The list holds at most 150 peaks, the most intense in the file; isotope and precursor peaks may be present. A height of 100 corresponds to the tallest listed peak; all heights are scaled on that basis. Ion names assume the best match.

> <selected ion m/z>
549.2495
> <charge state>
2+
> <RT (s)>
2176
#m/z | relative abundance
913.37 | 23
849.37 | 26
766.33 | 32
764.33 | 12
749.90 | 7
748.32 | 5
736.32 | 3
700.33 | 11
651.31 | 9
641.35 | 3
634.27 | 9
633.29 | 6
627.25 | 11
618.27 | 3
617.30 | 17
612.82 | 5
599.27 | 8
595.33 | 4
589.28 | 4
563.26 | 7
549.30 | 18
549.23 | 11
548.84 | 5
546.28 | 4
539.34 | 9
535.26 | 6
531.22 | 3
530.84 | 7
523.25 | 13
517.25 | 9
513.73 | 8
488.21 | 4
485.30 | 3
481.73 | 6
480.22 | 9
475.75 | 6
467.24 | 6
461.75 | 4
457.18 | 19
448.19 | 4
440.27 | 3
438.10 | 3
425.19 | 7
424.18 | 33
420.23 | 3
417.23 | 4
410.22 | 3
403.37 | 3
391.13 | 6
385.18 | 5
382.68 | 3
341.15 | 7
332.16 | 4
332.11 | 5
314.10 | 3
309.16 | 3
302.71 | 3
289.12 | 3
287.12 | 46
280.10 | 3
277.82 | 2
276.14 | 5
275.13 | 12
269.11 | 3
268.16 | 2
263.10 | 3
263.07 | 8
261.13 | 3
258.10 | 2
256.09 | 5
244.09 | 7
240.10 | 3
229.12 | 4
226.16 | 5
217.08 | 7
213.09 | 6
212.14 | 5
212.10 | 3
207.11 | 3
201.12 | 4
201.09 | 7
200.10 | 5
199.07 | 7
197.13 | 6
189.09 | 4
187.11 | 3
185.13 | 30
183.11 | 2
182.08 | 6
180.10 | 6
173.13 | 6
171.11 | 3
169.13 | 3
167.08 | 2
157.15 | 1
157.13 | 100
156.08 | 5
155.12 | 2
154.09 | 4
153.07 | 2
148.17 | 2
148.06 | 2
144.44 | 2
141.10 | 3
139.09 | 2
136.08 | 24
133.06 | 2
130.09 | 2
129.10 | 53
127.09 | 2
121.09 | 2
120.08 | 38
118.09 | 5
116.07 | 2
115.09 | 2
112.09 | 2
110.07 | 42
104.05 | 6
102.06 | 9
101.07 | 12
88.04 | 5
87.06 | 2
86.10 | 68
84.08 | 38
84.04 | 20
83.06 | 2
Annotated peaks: 287.12 y2 +HM, 424.18 y3 +H, 523.25 y4 +V, 651.31 y5 +Q, 766.33 y6 +D, 913.37 y7 +M[Oxidation], 457.18 y7^2, 513.73 y8^2 +L, 185.13 b2 +AL, 332.16 b3 +M[Oxidation], 269.11 y2-H2O, 634.27 y5-NH3, 748.32 y6-H2O, 849.37 y7-CH4SO, 425.19 y7-CH4SO^2, 448.19 y7-H2O^2, 481.73 y8-CH4SO^2, 157.13 a2, 517.25 prec-CH4SO^2, 244.09 internal DQ, 261.13 internal LM[Oxidation], 263.07 internal M[Oxidation]D, 275.13 internal HH, 391.13 internal M[Oxidation]DQ, 480.22 internal DQVH, 84.04 imm. Q-NH3, 86.10 imm. L/I, 88.04 imm. D, 101.07 imm. Q, 104.05 imm. M, 110.07 imm. H
Top hit: ALM[Oxidation]DQVHHM, confident
Calculated monoisotopic mass: 1096.4794 Da
Precursor mass error: +4.6 ppm
Cleavages seen: 7 of 8
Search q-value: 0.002
Observed mass: 1096.484 Da
Order not fixed by the main ion series: H8-M9

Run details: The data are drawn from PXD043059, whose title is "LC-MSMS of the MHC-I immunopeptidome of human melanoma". Species: Homo sapiens. Recorded for this sample: extract: MHC class I immunoprecipitated peptides. Protease digestion: not performed. The spectra were recorded on orbitrap.